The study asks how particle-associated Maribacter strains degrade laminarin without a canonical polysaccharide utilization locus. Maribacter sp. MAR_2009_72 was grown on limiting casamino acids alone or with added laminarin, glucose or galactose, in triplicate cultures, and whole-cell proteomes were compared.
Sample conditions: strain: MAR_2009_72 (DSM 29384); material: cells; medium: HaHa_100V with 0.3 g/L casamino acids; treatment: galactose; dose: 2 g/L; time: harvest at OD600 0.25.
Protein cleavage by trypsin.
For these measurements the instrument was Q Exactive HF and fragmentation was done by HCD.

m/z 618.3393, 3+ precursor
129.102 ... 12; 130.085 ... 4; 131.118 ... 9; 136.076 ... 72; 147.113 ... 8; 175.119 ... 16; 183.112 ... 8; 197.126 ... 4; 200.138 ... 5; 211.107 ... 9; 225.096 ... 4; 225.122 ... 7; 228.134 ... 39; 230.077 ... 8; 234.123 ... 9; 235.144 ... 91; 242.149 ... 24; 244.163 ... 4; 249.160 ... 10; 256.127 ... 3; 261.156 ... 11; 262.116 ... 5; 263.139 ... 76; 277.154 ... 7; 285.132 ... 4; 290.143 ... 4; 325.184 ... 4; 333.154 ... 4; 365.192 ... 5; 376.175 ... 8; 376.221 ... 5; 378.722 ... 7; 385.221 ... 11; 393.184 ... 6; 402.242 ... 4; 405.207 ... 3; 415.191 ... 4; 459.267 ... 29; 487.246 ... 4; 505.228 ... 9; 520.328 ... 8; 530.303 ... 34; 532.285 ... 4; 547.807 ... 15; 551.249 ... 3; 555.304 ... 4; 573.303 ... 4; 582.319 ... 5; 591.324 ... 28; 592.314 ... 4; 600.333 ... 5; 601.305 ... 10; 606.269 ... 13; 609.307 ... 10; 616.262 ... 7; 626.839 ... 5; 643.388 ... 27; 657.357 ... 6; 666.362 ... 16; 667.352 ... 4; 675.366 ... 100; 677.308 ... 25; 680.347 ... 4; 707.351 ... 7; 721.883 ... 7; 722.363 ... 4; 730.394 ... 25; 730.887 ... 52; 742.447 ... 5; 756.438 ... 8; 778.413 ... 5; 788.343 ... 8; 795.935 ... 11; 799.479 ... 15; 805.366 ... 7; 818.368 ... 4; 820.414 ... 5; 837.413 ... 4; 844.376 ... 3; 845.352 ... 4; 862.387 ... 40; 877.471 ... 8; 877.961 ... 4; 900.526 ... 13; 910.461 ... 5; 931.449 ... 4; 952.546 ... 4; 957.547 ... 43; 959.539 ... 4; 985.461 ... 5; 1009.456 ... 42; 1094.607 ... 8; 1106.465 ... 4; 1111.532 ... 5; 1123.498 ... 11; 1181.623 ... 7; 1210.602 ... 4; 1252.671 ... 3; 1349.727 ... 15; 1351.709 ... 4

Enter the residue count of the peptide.
The peptide is 19 residues long.

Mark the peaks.
y1: 175.119
y4: 402.242
y5: 459.267
y6: 530.303
y7: 643.388
y8: 742.447
y9: 799.479
y10: 900.526
y11: 957.547
y12: 1094.607
y12++: 547.807
y13: 1181.623
y13++: 591.324
y14: 1252.671
y14++: 626.839
y15: 1349.727
y15++: 675.366
y17++: 795.935
y18++: 877.471
b2: 263.139
b3: 376.221
y4-NH3: 385.221
y13-H2O++: 582.319
y15-H2O++: 666.362
y16-H2O++: 730.394
y16-NH3++: 730.887
a2: 235.144
int. SH: 225.096
int. IQ: 242.149
int. YI-CO: 249.160
int. PAS: 256.127
int. YI: 277.154
int. PASH: 393.184
imm. Y: 136.076

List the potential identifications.
VYIQPASHGTGVIAGGAVR (0.99)
Likely also present: INFGQATEDGGK (2+, m/z 618.79): y1 147.113, b2 228.134, y3 261.156, y5 505.228, y6 606.269, y7 677.308, y8 805.366, y9 862.387, y10 1009.456, y11 1123.498